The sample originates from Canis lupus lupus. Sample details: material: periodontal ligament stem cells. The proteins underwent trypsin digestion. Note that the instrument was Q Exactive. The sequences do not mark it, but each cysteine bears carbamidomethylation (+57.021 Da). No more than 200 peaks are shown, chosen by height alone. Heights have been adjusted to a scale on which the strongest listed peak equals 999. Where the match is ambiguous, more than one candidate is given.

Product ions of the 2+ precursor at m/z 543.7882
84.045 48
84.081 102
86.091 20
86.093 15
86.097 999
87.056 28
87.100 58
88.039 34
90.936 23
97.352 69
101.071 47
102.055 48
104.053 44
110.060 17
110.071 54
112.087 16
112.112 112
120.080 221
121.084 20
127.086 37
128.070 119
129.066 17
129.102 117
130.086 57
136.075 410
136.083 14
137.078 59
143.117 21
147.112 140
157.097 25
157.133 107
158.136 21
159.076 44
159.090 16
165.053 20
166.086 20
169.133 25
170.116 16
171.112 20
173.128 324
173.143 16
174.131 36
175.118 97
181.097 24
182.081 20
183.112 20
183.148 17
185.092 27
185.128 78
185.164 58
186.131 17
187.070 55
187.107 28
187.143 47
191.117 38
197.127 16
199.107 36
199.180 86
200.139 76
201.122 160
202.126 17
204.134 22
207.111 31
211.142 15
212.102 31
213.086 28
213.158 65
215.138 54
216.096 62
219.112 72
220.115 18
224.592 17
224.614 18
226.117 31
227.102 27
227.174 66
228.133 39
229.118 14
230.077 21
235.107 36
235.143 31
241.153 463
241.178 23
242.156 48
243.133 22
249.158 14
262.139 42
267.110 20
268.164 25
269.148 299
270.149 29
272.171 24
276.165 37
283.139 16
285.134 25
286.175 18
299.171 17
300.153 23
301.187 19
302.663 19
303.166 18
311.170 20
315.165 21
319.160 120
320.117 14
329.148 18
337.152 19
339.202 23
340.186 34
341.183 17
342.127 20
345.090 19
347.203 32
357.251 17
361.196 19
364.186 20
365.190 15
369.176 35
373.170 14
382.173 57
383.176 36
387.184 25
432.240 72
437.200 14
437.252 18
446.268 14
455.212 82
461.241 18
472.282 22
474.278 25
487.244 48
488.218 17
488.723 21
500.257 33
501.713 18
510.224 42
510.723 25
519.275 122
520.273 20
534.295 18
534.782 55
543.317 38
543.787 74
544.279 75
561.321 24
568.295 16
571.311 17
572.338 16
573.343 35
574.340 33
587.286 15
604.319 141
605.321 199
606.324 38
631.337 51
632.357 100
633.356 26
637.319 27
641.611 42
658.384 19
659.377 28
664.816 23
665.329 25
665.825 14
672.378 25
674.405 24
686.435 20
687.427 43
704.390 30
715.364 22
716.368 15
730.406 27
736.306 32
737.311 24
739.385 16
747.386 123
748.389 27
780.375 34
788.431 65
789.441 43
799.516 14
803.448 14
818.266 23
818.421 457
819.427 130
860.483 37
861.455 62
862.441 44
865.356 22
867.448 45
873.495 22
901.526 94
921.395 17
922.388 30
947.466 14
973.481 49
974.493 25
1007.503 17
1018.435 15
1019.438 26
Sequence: unidentified
Neutral mass: 1085.562 Da